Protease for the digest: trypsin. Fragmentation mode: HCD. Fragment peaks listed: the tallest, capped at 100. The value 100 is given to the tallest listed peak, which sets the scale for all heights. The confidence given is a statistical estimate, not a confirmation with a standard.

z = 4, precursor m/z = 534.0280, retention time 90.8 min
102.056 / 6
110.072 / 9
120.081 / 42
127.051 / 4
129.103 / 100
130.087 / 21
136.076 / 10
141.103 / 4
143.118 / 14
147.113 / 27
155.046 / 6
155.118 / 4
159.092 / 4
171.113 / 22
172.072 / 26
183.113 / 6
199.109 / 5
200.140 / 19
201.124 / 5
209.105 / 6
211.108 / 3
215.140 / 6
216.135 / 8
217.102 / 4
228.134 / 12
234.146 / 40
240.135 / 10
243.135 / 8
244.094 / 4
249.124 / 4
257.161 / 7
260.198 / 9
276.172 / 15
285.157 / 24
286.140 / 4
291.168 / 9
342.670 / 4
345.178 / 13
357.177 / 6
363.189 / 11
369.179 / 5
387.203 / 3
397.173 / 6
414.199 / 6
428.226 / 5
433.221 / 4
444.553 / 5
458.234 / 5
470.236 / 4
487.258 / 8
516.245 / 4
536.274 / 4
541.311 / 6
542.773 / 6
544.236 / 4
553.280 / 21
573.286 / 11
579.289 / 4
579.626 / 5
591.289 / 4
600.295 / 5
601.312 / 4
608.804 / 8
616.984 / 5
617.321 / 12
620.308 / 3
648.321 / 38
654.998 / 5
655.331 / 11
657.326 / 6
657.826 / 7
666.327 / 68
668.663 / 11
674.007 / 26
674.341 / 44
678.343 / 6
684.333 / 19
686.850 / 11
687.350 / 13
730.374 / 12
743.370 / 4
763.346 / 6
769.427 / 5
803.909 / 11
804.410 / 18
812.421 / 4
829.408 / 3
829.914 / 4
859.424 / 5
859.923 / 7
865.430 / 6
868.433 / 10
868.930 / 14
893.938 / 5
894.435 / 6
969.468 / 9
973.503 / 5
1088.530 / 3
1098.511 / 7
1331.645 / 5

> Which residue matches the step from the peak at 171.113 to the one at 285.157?
Measured gap 114.044 versus residue mass 114.043: a match to asparagine (N).

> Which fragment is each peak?
147.113: y1
234.146: y2
363.189: y3
648.321: y6
763.346: y7
553.280: y10++
1331.645: y12
666.327: y12++
444.553: y12+++
730.374: y13++
803.909: y14++
536.274: y14+++
868.433: y15++
579.289: y15+++
616.984: y16+++
654.998: y17+++
674.007: y18+++
171.113: b2
285.157: b3
129.103: y1-H2O
130.087: y1-NH3
216.135: y2-H2O
345.178: y3-H2O
573.286: y5-H2O
1088.530: y10-NH3
859.424: y15-H2O++
859.923: y15-NH3++
657.326: b6-NH3
143.118: a2
257.161: a3
172.072: int. GN
200.140: int. NI-CO
215.140: int. IE-CO
228.134: int. NI
243.135: int. IE
276.172: int. FK
286.140: int. N[Deamidated]GL
357.177: int. NIE
414.199: int. GNIE
428.226: int. RVN[Deamidated]G
458.234: int. SRVN[Deamidated]
470.236: int. PESR
684.333: int. PESRVN[Deamidated]
102.056: Imm-E
120.081: Imm-F
579.626: y15+++ isotope
655.331: y17+++ isotope
674.341: y18+++ isotope
804.410: y14++ isotope
868.930: y15++ isotope

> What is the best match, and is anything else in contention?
{"LGNIEFKPESRVN[Deamidated]GLDESK": "99%"}

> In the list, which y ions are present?
y1, y2, y3, y6, y7, y10, y12, y13, y14, y15, y16, y17 and y18.

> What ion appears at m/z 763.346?
At m/z 763.346: y7, corresponding to the last 7 residues (NGLDESK), charge 1+.